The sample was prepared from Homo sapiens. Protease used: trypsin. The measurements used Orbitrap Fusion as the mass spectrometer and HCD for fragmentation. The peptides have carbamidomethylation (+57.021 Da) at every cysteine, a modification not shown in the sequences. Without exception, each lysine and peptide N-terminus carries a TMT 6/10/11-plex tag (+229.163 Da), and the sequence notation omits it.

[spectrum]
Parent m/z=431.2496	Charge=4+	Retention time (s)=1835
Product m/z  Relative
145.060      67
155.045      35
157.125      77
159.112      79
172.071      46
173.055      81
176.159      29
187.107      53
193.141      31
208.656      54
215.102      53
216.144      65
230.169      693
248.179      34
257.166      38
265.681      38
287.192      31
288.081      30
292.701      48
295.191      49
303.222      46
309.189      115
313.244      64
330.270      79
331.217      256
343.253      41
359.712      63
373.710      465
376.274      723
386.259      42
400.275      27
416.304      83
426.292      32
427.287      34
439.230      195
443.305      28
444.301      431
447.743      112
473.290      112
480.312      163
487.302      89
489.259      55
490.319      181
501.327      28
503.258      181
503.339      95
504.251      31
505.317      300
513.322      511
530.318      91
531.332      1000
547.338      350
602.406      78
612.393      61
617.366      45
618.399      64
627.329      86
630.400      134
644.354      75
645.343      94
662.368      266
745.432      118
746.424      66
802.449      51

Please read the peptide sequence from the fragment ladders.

Precursor neutral mass is 1720.969 Da (m/z 431.2496, charge state 4+).

y series (read from the C-terminus; start 19.018, water plus a proton):
y1 376.274: +357.256 = K(+229.16)
y2 505.317: +129.043 = E
y3 618.399: +113.082 = L/I
From the final y ion to the whole peptide (MH+): 1103.58 = residues not identified by this step

b series (read from the N-terminus; start 1.007, a proton):
b1 343.253: +342.246 = L/I with the terminal +229.16
b2 480.312: +137.059 = H
b3 617.366: +137.054 = H

Between the cleavages of b 617.366 and y 618.399, by the precursor mass: 487.22 = residues not identified by this step

What the steps support is LHH<gap 487.22>LEK; they leave the rest open. L is written for L/I.

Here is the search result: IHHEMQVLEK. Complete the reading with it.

487.22 Da is EMQV, whose residues add up to 487.210.
Calculated mass 1720.970 Da; observed 1720.969 Da.

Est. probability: 0.99
Fragment annotation: y1 at 376.274, y2 at 505.317, y3 at 618.399, b1 at 343.253, b2 at 480.312, b3 at 617.366, b3^2 at 309.189, b4^2 at 373.710, b5^2 at 439.230, b6^2 at 503.258, y2-H2O at 487.302, tag ion at 230.169